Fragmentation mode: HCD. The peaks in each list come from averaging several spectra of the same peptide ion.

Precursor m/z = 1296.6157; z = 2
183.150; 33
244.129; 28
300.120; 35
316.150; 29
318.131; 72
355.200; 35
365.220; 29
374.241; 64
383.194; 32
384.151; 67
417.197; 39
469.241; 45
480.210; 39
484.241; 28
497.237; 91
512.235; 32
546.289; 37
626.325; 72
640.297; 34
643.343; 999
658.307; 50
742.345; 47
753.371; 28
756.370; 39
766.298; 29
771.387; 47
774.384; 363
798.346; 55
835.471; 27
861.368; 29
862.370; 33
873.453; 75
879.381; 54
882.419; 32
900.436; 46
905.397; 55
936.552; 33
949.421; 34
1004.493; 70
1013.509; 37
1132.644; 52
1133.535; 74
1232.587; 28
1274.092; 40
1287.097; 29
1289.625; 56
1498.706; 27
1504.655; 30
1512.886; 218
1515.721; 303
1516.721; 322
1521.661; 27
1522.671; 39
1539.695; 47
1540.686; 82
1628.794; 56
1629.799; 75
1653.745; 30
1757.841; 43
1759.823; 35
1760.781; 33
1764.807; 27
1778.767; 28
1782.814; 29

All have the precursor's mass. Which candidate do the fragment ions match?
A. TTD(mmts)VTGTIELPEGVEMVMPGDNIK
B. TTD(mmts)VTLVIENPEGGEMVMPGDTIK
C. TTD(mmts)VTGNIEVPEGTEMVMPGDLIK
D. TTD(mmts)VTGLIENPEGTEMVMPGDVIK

Best fit: A
The b and y ion matches total 11 for A, 0 for B, 1 for C and 0 for D.

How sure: firm, 99%
Peak identities: y6 at 643.343, y7 at 774.384, y14 M+1 at 1516.721, y14 at 1515.721, internal-PGDNI at 497.237, y8 at 873.453, y15 M+1 at 1629.799, y10 at 1133.535, y9 at 1004.493, internal-PGDN at 384.151, y3 at 374.241, y15 at 1628.794, y12 at 1289.625, y16 at 1757.841, y7-H2O at 756.370, y5 at 546.289, internal-PEGV at 383.194, internal-PEGVE at 512.235, y14-NH3 at 1498.706